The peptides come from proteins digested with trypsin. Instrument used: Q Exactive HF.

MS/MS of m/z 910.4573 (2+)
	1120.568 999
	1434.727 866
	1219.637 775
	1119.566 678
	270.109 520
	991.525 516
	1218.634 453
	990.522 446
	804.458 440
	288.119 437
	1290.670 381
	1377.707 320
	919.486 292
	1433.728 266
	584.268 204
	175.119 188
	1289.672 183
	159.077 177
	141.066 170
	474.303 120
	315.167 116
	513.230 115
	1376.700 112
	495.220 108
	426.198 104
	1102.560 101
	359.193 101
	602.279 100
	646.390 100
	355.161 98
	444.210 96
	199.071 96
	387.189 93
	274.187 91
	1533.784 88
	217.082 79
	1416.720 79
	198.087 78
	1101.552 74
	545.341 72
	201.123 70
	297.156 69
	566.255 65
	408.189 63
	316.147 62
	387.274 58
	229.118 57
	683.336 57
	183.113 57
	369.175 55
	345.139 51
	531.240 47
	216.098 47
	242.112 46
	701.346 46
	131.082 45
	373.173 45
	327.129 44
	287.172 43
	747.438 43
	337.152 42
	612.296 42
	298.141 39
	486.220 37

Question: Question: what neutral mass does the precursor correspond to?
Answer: Mass (neutral) 1818.900 Da, computed as (m/z − 1.00728) × 2.

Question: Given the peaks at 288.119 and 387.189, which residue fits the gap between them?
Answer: The two peaks differ by 99.070; this matches valine (V), residue mass 99.068.

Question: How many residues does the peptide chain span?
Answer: Residue count: 19.

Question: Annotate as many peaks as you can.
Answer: 175.119: y1 +R, 274.187: y2 +V, 387.274: y3 +I, 474.303: y4 +S, 545.341: y5 +A, 646.390: y6 +T, 747.438: y7 +T, 804.458: y8 +G, 919.486: y9 +D, 990.522: y10 +A, 1119.566: y11 +E, 1218.634: y12 +V, 1289.672: y13 +A, 1376.700: y14 +S, 1433.728: y15 +G, 159.077: b2 +AS, 288.119: b3 +E, 387.189: b4 +V, 444.210: b5 +G, 531.240: b6 +S, 602.279: b7 +A, 701.346: b8 +V, 1101.552: y11-H2O, 141.066: b2-H2O, 270.109: b3-H2O, 369.175: b4-H2O, 426.198: b5-H2O, 513.230: b6-H2O, 584.268: b7-H2O, 683.336: b8-H2O, 131.082: a2, 359.193: a4, 183.113: int. SI-H2O, 198.087: int. GSA-H2O, 199.071: int. SE-H2O, 201.123: int. SI, 216.098: int. GSA, 217.082: int. SE, 229.118: int. EV, 315.167: int. VGSA, 345.139: int. ADGT, 373.173: int. SEVG, 991.525: y10 13C, 1102.560: y11-H2O 13C

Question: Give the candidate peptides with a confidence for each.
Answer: ASEVGSAVEADGTTASIVR (prob. 99%)

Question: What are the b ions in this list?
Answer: b2, b3, b4, b5, b6, b7 and b8.